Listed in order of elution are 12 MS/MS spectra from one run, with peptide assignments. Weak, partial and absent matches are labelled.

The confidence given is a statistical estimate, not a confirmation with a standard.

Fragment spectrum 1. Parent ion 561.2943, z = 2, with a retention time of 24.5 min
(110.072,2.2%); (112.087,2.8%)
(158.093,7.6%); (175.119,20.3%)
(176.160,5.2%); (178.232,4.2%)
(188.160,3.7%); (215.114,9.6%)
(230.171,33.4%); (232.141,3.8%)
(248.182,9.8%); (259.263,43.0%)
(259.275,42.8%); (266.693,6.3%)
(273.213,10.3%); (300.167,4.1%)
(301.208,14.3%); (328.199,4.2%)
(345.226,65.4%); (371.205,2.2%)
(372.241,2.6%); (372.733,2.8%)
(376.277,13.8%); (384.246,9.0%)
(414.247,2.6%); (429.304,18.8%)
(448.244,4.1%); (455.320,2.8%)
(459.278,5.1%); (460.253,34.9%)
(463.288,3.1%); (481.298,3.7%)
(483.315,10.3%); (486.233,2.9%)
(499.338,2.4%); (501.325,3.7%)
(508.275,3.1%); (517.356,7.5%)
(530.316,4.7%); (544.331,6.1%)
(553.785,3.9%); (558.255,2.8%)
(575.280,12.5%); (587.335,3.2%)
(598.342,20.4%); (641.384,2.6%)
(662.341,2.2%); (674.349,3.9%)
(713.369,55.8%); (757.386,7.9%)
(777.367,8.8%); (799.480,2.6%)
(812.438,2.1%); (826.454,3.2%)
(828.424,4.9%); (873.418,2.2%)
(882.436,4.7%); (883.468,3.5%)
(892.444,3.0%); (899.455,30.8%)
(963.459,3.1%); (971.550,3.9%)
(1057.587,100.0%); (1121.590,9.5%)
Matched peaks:
| m/z | ion |
|---|---|
| 112.087 | Imm-R-NH3 |
| 158.093 | y1-NH3 |
| 175.119 | y1 |
| 215.114 | y2-NH3 |
| 230.171 | intact tag |
| 232.141 | y2 |
| 273.213 | a1 |
| 301.208 | b1 |
| 328.199 | y3-NH3 |
| 345.226 | y3 |
| 384.246 | b2-CH4SO |
| 448.244 | b2 |
| 460.253 | y4 |
| 483.315 | b3-CH4SO |
| 558.255 | y5-NH3 |
| 575.280 | y5 |
| 598.342 | b4-CH4SO |
| 662.341 | b4 |
| 674.349 | y6 |
| 713.369 | b5-CH4SO |
| 757.386 | y7-CH4SO |
| 777.367 | b5 |
| 826.454 | b6-CH4SO |
| 873.418 | b6-NH3 |
| 1121.590 | precursor |
Peptide matches:
  [+229.1629]-AM[+15.9949]VN[+0.9840]DIGR | 0.99
Cleavages seen: 7 of 7

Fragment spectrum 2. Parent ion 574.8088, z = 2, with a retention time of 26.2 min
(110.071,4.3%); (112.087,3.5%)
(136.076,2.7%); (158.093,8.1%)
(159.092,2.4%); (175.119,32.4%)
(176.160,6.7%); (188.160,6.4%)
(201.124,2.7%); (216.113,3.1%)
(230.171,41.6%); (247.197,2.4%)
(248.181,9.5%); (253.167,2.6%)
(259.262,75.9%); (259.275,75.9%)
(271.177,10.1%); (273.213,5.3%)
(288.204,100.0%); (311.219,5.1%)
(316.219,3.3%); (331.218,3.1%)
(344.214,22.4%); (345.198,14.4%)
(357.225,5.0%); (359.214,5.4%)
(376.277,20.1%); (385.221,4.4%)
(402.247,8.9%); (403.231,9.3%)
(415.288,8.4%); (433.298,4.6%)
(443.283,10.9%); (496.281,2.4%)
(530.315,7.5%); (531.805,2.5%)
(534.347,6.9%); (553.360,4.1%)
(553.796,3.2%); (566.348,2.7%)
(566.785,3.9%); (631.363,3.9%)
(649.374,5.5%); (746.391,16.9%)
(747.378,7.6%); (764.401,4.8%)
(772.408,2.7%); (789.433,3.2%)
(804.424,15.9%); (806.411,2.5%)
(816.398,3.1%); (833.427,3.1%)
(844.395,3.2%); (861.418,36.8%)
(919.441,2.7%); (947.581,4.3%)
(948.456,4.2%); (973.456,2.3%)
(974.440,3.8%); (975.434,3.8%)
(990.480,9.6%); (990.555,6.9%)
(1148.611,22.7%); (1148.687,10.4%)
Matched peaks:
| m/z | ion |
|---|---|
| 112.087 | Imm-R-NH3 |
| 158.093 | y1-NH3 |
| 175.119 | y1 |
| 230.171 | intact tag |
| 271.177 | y2-NH3 |
| 288.204 | y2 |
| 316.219 | a1 |
| 344.214 | b1 |
| 385.221 | y3-H2O |
| 403.231 | y3 |
| 415.288 | a2 |
| 443.283 | b2 |
| 530.315 | b3 |
| 631.363 | b4 |
| 746.391 | b5 |
| 833.427 | a6 |
| 844.395 | b6-NH3 |
| 861.418 | b6 |
| 1148.611 | precursor |
Peptide matches:
  [+229.1629]-NVSTDN[+0.9840]LR | 0.95
Cleavages seen: 7 of 7

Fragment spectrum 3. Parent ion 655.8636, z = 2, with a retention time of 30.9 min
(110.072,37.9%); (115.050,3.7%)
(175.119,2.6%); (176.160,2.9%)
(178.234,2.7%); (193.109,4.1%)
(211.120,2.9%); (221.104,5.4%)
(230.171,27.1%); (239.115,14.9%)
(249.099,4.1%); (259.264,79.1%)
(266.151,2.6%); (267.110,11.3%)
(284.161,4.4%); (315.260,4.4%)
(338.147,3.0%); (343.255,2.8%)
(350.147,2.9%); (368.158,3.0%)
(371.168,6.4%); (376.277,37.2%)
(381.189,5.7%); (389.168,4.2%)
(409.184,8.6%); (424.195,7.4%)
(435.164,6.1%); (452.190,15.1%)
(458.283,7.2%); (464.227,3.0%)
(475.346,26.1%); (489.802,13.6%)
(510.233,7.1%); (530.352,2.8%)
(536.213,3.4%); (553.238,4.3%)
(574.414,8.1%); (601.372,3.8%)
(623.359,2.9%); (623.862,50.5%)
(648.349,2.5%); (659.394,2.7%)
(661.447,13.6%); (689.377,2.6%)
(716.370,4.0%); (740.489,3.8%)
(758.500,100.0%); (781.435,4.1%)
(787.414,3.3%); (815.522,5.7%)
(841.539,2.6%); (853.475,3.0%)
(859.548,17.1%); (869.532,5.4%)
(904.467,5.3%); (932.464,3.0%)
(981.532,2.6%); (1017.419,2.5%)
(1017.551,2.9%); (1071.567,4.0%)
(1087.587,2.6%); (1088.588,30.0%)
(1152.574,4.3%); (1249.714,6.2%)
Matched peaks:
| m/z | ion |
|---|---|
| 230.171 | intact tag |
| 315.260 | a1 |
| 343.255 | b1 |
| 376.277 | y1 |
| 458.283 | b2 |
| 530.352 | y3-CH4SO |
| 623.359 | precursor-CH4SO^2 |
| 623.862 | precursor-CH4SO^2 M+1 |
| 659.394 | y4-CH4SO |
| 716.370 | b4 |
| 787.414 | b5 |
Peptide matches:
  [+229.1629]-IDEEAM[+15.9949]K[+229.1629] isolated at M+1 | 0.50
  another sequence or form | 0.50

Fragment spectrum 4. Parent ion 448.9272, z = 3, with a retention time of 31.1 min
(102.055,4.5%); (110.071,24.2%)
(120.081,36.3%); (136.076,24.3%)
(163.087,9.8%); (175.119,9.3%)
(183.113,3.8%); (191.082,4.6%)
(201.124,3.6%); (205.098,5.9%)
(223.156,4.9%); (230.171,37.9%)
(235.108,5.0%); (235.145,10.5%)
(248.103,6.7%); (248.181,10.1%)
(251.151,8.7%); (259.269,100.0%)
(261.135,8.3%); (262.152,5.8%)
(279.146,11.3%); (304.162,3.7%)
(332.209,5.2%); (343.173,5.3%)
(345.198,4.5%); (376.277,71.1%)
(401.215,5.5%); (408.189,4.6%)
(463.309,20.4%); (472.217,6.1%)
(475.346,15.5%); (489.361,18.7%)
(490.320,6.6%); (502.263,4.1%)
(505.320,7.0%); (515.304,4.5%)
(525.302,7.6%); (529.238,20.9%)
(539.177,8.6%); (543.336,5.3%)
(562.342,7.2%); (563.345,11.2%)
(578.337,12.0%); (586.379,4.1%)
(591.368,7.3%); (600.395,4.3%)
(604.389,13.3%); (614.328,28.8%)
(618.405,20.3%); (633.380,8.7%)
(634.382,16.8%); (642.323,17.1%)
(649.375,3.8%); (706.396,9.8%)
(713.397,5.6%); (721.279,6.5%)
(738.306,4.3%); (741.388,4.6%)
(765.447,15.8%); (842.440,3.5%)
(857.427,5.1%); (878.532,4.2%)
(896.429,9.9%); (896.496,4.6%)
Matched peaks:
| m/z | ion |
|---|---|
| 102.055 | Imm-E |
| 163.087 | b3-H2O^2 |
| 230.171 | intact tag |
| 343.173 | b3 |
| 376.277 | y1 |
| 472.217 | b4 |
| 475.346 | y2 |
| 529.238 | b5 |
| 586.379 | y3-H2O |
| 604.389 | y3 |
| 614.328 | a6 |
| 642.323 | b6 |
| 713.397 | a7 |
| 741.388 | b7 |
Peptide matches:
  RADEGIVEVK[+229.1629] | 0.99
Cleavages seen: 7 of 9

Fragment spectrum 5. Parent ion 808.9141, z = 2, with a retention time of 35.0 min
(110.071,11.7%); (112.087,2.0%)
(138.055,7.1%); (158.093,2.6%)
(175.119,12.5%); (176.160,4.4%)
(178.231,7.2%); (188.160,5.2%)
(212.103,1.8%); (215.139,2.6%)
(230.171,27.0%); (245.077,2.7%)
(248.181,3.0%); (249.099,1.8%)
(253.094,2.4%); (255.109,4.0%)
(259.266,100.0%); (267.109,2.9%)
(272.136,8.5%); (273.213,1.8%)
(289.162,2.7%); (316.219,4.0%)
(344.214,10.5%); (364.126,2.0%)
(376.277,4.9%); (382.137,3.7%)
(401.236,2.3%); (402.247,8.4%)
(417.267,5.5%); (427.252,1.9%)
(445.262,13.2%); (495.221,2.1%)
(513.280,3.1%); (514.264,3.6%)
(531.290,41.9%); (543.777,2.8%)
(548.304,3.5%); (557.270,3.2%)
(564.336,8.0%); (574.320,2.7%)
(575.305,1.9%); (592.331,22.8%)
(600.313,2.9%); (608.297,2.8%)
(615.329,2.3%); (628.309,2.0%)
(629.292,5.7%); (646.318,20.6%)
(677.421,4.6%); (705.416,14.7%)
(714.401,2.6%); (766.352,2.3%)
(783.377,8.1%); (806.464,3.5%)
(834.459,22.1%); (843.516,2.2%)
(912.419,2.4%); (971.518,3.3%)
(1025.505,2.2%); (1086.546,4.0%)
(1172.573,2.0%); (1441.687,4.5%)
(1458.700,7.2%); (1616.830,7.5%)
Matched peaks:
| m/z | ion |
|---|---|
| 110.071 | Imm-H |
| 112.087 | Imm-R-NH3 |
| 158.093 | y1-NH3 |
| 175.119 | y1 |
| 230.171 | intact tag |
| 245.077 | int(N[+0.9840]E) |
| 249.099 | int(EH-H2O) |
| 253.094 | int(HN[+0.9840]) |
| 267.109 | int(EH) |
| 272.136 | y2-NH3 |
| 289.162 | y2 |
| 316.219 | a1 |
| 344.214 | b1 |
| 364.126 | int(EHN[+0.9840]-H2O) |
| 382.137 | int(EHN[+0.9840]) |
| 402.247 | y3 |
| 417.267 | a2 |
| 427.252 | b2-H2O |
| 445.262 | b2 |
| 495.221 | int(IEHN[+0.9840]) |
| 513.280 | y4-H2O |
| 514.264 | y4-NH3 |
| 531.290 | y4 |
| 543.777 | b7^2 |
| 564.336 | a3 |
| 574.320 | b3-H2O |
| 575.305 | b3-NH3 |
| 592.331 | b3 |
| 608.297 | b8^2 |
| 628.309 | y5-H2O |
| 629.292 | y5-NH3 |
| 646.318 | y5 |
| 677.421 | a4 |
| 705.416 | b4 |
| 766.352 | y6-NH3 |
| 783.377 | y6 |
| 806.464 | a5 |
| 834.459 | b5 |
| 912.419 | y7 |
| 971.518 | b6 |
| 1025.505 | y8 |
| 1086.546 | b7 |
| 1172.573 | y9 |
| 1616.830 | precursor |
Peptide matches:
  [+229.1629]-NTFIEHN[+0.9840]EINR | 0.99
Cleavages seen: 10 of 10

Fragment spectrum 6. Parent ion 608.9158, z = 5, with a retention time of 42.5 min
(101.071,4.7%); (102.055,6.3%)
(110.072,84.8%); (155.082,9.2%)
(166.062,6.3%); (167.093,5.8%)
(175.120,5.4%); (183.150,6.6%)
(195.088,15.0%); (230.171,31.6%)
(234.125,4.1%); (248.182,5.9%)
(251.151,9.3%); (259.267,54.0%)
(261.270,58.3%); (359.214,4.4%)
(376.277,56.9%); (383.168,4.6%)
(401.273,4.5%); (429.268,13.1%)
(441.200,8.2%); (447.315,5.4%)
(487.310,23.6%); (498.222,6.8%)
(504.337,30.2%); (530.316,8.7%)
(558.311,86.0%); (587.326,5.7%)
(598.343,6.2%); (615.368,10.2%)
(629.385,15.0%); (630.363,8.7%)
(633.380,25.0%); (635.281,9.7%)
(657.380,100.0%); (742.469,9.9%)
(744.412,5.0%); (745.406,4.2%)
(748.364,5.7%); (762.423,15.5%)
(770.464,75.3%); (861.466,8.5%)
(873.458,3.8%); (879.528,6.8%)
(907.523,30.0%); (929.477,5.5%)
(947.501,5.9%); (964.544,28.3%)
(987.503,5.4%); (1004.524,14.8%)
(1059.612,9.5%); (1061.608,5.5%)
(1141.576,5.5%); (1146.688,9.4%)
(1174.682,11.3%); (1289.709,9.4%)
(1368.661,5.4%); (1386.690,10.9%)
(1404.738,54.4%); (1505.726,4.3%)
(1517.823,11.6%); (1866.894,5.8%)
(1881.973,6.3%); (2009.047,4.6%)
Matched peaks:
| m/z | ion |
|---|---|
| 101.071 | Imm-Q |
| 102.055 | Imm-E |
| 110.072 | Imm-H |
| 155.082 | int(GP) |
| 167.093 | int(HG-CO) |
| 195.088 | int(HG) |
| 230.171 | intact tag |
| 251.151 | int(IH) |
| 376.277 | y1 |
| 383.168 | int(HTSG) |
| 401.273 | a3 |
| 429.268 | b3 |
| 441.200 | int(PLN[+0.9840]D) |
| 487.310 | y2-NH3 |
| 504.337 | y2 |
| 530.316 | a4 |
| 558.311 | b4 |
| 615.368 | y3-H2O |
| 629.385 | a5 |
| 633.380 | y3 |
| 657.380 | b5 |
| 742.469 | a6 |
| 744.412 | y4-H2O |
| 762.423 | y4 |
| 770.464 | b6 |
| 873.458 | y5-NH3 |
| 879.528 | a7 |
| 907.523 | b7 |
| 947.501 | y6 |
| 964.544 | b8 |
| 987.503 | y7-NH3 |
| 1004.524 | y7 |
| 1061.608 | b9 |
| 1141.576 | y8 |
| 1146.688 | a10 |
| 1174.682 | b10 |
| 1289.709 | b11 |
| 1386.690 | y11 |
| 1404.738 | b12 |
| 1505.726 | y12-H2O |
| 1517.823 | b13 |
| 1866.894 | y15 |
| 1881.973 | b17-H2O |
Peptide matches:
  [+229.1629]-AGAEVIHGPLN[+0.9840]DIHTSGHGGQEEQK[+229.1629] | 0.98
Cleavages seen: 19 of 24

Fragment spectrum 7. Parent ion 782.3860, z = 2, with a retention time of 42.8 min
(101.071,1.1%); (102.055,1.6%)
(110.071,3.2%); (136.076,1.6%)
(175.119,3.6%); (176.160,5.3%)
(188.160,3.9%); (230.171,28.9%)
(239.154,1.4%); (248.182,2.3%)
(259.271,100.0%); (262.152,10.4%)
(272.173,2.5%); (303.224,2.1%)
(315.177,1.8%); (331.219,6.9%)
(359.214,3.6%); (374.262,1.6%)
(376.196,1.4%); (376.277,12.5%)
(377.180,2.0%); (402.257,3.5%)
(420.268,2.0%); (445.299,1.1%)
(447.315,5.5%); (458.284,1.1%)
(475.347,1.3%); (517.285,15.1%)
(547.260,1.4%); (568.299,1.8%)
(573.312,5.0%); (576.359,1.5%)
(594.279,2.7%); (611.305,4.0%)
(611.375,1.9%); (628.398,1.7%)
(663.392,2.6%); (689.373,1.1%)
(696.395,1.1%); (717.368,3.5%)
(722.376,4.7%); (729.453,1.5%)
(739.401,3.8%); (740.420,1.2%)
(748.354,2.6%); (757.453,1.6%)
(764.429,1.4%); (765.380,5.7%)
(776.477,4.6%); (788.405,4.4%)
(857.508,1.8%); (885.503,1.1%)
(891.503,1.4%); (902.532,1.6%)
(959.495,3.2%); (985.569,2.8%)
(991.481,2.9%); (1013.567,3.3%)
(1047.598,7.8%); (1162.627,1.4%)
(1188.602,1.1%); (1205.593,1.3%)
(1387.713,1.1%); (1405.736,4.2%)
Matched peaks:
| m/z | ion |
|---|---|
| 102.055 | Imm-E |
| 175.119 | y1 |
| 230.171 | intact tag |
| 262.152 | y2 |
| 331.219 | a1 |
| 359.214 | b1 |
| 377.180 | y3 |
| 458.284 | b2 |
| 573.312 | b3 |
| 594.279 | y11-H2O^2 |
| 689.373 | a5 |
| 717.368 | b5 |
| 959.495 | b7 |
| 991.481 | y9 |
Peptide matches:
  [+229.1629]-EVDGSIELDN[+0.9840]SR | 0.70
  another sequence or form | 0.30

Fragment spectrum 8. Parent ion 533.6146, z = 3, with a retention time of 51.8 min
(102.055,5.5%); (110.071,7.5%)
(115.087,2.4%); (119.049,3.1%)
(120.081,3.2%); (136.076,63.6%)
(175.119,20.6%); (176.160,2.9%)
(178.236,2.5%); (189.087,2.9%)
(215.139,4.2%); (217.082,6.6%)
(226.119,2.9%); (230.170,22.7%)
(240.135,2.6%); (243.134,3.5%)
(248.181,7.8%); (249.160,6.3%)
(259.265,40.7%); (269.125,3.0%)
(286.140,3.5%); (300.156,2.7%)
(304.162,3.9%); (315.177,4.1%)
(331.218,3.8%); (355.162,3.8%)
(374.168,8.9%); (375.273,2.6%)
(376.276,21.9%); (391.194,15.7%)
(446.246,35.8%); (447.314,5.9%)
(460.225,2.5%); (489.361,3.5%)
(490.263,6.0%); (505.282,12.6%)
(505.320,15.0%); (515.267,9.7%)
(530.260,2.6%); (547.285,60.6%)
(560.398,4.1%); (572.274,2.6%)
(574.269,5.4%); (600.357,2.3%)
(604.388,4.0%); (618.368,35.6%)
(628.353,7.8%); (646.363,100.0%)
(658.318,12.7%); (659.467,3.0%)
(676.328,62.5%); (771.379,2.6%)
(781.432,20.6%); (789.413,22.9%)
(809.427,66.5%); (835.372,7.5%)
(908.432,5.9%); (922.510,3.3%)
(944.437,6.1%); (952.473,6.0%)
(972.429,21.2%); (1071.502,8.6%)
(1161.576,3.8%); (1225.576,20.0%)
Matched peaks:
| m/z | ion |
|---|---|
| 102.055 | Imm-E |
| 136.076 | Imm-Y |
| 175.119 | y1 |
| 189.087 | int(SE-CO) |
| 215.139 | int(IE-CO) |
| 217.082 | int(SE) |
| 230.170 | intact tag |
| 243.134 | int(IE) |
| 286.140 | int(EGV) |
| 300.156 | int(IEG) |
| 304.162 | y2 |
| 331.218 | b1 |
| 374.168 | y3-NH3 |
| 391.194 | y3 |
| 446.246 | b2 |
| 490.263 | y4 |
| 505.282 | a3 |
| 515.267 | b3-H2O |
| 530.260 | y5-NH3 |
| 547.285 | y5 |
| 618.368 | a4 |
| 628.353 | b4-H2O |
| 646.363 | b4 |
| 658.318 | y6-H2O |
| 676.328 | y6 |
| 781.432 | a5 |
| 789.413 | y7 |
| 809.427 | b5 |
| 922.510 | b6 |
| 952.473 | y8 |
Peptide matches:
  [+229.1629]-TDSLYIEGVSER isolated at M+1 | 0.99
Cleavages seen: 10 of 11

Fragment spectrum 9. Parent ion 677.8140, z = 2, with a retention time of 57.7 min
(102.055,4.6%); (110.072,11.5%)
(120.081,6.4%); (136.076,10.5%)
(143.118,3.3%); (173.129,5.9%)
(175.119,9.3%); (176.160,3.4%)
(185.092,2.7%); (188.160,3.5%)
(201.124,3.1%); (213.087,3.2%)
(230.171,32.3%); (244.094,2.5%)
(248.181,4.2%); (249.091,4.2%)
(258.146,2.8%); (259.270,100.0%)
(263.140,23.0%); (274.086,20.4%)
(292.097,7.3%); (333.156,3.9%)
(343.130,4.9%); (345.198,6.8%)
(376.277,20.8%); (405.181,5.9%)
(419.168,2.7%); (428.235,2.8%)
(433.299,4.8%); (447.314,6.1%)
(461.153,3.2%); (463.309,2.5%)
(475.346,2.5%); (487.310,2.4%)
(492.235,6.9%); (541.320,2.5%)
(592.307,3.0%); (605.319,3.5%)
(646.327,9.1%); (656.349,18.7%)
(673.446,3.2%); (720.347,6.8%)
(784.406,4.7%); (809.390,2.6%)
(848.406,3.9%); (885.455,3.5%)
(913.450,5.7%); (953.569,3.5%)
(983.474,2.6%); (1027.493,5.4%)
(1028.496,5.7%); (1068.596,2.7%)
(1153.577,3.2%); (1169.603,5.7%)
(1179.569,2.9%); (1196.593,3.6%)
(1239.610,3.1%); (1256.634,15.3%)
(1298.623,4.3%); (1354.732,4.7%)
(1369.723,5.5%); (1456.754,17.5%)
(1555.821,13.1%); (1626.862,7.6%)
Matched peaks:
| m/z | ion |
|---|---|
| 102.055 | Imm-E |
| 120.081 | Imm-F |
| 230.171 | intact tag |
| 263.140 | y2 |
| 345.198 | b1 |
| 428.235 | b2-CH4SO |
| 492.235 | b2 |
| 541.320 | b3-CH4SO |
| 605.319 | b3 |
| 656.349 | b4-CH4SO |
| 720.347 | b4 |
| 784.406 | b5-CH4SO |
| 848.406 | b5 |
| 913.450 | b6-CH4SO |
| 1027.493 | b7-CH4SO |
| 1028.496 | b7-CH4SO M+1 |
Peptide matches:
  [+229.1629]-DM[+15.9949]LDQENPF isolated at M+1 | 0.75
  another sequence or form | 0.25

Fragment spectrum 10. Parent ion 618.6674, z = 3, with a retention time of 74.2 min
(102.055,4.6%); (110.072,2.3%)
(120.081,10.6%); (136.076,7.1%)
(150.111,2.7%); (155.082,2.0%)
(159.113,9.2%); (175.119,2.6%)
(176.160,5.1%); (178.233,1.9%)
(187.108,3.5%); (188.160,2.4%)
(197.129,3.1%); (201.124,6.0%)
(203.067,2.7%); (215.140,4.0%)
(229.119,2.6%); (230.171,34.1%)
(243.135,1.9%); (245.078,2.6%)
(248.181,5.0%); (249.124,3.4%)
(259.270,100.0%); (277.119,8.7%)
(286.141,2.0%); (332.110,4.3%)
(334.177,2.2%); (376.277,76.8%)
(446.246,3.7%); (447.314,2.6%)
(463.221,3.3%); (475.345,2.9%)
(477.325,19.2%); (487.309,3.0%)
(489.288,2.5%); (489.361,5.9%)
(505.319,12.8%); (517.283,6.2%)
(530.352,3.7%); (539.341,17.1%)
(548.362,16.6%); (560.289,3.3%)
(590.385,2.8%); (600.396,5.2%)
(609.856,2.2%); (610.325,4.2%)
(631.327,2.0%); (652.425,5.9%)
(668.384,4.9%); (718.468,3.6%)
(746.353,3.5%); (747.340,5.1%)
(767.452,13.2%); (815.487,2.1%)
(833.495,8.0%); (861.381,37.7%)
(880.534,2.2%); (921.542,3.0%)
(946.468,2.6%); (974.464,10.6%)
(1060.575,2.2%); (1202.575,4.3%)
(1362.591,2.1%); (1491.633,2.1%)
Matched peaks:
| m/z | ion |
|---|---|
| 136.076 | Imm-Y |
| 230.171 | intact tag |
| 376.277 | y1 |
| 446.246 | b2 |
| 539.341 | y2 |
| 560.289 | b3 |
| 631.327 | b4 |
| 652.425 | y3 |
| 746.353 | b5 |
| 767.452 | y4 |
| 861.381 | b6 |
| 880.534 | y5 |
| 946.468 | a7 |
| 974.464 | b7 |
| 1202.575 | b9 |
Peptide matches:
  [+229.1629]-TDNADN[+0.9840]LIDLYK[+229.1629] | 0.98
Cleavages seen: 10 of 11

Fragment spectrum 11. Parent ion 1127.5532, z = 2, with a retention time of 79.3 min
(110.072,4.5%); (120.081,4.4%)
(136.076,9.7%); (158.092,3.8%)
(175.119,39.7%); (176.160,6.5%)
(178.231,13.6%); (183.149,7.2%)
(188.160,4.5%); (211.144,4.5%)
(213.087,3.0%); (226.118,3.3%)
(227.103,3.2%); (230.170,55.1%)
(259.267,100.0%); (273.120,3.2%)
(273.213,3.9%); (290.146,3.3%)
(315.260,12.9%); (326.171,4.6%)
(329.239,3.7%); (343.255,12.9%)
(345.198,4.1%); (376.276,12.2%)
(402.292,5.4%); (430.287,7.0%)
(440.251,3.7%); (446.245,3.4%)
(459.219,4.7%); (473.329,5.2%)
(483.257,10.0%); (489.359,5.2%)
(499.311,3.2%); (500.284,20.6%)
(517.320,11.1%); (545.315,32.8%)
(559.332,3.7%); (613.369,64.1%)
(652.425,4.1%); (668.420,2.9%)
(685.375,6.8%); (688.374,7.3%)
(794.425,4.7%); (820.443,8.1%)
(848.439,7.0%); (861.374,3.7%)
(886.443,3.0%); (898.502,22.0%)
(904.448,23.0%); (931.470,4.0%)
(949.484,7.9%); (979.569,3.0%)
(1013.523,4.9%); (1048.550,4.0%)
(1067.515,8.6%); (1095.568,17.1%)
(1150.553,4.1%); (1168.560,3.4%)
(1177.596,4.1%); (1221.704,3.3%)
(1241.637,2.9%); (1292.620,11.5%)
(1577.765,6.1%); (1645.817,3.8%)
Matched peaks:
| m/z | ion |
|---|---|
| 136.076 | Imm-Y |
| 158.092 | y1-NH3 |
| 175.119 | y1 |
| 230.170 | intact tag |
| 273.120 | y2-NH3 |
| 290.146 | y2 |
| 315.260 | a1 |
| 326.171 | int(DIP) |
| 343.255 | b1 |
| 402.292 | a2 |
| 430.287 | b2 |
| 483.257 | y4-NH3 |
| 500.284 | y4 |
| 517.320 | a3 |
| 545.315 | b3 |
| 613.369 | y5 |
| 685.375 | b5-CH4SO |
| 848.439 | b6-CH4SO |
| 898.502 | y8 |
| 949.484 | b7-CH4SO |
| 1013.523 | y9 |
| 1048.550 | b8-CH4SO |
| 1095.568 | precursor-CH4SO^2 |
| 1177.596 | b9-CH4SO |
| 1241.637 | y11 |
| 1292.620 | b10-CH4SO |
| 1577.765 | b13-CH4SO |
| 1645.817 | y15-CH4SO |
Peptide matches:
  [+229.1629]-LSDM[+15.9949]GYTVEDLGDIPIN[+0.9840]R | 0.99
Cleavages seen: 10 of 17

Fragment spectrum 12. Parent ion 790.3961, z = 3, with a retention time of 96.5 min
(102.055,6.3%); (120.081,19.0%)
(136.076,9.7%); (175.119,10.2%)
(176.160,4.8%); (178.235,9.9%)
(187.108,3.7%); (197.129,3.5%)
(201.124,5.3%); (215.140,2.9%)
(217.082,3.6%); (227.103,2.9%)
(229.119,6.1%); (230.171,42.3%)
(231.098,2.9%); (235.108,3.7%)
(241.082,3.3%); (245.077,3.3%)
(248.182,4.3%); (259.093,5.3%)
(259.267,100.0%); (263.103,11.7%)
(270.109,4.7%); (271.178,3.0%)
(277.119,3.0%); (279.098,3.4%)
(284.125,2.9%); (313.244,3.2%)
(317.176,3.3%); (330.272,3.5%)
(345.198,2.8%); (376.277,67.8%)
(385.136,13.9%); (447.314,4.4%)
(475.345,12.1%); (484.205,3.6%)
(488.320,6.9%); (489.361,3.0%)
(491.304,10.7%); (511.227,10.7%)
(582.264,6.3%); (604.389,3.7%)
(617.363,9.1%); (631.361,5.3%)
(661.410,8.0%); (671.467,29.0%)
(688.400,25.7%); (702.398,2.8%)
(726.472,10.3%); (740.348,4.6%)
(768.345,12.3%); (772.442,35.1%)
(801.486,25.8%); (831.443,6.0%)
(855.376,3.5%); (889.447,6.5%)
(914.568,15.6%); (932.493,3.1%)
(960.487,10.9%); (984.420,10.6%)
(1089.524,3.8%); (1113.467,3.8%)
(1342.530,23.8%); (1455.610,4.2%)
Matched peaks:
| m/z | ion |
|---|---|
| 102.055 | Imm-E |
| 175.119 | y1 |
| 230.171 | intact tag |
| 271.178 | y2-NH3 |
| 488.320 | y4 |
| 617.363 | y5 |
| 688.400 | y6 |
| 801.486 | y7 |
| 855.376 | b5 |
| 914.568 | y8 |
| 984.420 | b6 |
| 1113.467 | b7 |
| 1342.530 | b9 |
| 1455.610 | b10 |
Peptide matches:
  [+229.1629]-QDAWSEENDLLLAETVLR plus a potassium ion in place of a proton (+37.956 Da), site not determined | 0.90

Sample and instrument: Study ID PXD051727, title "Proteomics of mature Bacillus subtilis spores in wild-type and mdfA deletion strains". This one is from Bacillus subtilis PY79. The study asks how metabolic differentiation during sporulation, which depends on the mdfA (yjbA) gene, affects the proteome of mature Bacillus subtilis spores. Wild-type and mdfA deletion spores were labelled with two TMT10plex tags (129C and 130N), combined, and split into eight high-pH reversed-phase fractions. Sample details: strain: PY79; material: mature spores; extract: high pH reversed-phase peptide fraction; fraction: 1. For digestion, trypsin was used. Note that the instrument was Orbitrap Fusion.